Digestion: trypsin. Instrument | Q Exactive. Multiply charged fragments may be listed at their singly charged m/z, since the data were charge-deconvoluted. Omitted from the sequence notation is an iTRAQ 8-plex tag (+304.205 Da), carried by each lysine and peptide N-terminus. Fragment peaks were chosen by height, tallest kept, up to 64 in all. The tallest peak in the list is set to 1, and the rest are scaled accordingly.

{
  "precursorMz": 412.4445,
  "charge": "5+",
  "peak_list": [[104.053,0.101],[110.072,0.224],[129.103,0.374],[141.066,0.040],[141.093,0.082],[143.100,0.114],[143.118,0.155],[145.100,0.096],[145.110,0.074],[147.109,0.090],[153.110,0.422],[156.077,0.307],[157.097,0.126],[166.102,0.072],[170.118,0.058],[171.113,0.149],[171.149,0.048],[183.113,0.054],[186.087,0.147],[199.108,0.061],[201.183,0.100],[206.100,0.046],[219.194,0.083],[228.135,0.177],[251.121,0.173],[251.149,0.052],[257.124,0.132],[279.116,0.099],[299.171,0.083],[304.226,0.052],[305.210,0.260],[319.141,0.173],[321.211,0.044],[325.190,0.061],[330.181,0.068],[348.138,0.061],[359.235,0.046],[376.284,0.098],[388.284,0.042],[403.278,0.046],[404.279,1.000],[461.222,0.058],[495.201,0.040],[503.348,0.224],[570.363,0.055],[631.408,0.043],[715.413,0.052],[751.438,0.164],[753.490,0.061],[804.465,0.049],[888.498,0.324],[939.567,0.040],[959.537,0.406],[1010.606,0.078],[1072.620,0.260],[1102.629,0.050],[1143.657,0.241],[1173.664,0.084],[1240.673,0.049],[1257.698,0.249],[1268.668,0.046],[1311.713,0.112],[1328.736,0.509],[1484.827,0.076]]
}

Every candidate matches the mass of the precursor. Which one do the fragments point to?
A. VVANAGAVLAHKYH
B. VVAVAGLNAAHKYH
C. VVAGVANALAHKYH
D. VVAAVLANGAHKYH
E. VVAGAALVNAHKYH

Choice C (VVAGVANALAHKYH). The number of matched b and y ions is 10 for A, 10 for B, 14 for C, 9 for D and 10 for E.

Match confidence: secure
Identified fragments: {"156.077": "y1", "319.141": "y2", "751.438": "y3", "251.149": "y3(3+)", "888.498": "y4", "959.537": "y5", "1072.620": "y6", "1143.657": "y7", "1257.698": "y8", "1328.736": "y9", "1484.827": "y11", "404.279": "b1", "503.348": "b2", "631.408": "b4", "1240.673": "y8-NH3", "1311.713": "y9-NH3", "376.284": "a1", "129.103": "GV-CO internal", "143.118": "VA-CO internal", "157.097": "GV internal", "171.113": "VA internal", "186.087": "AN internal", "228.135": "VAG internal", "257.124": "ANA internal", "299.171": "NAL internal", "570.363": "HK internal", "804.465": "AHKY internal", "110.072": "immonium H", "305.210": "tag ion"}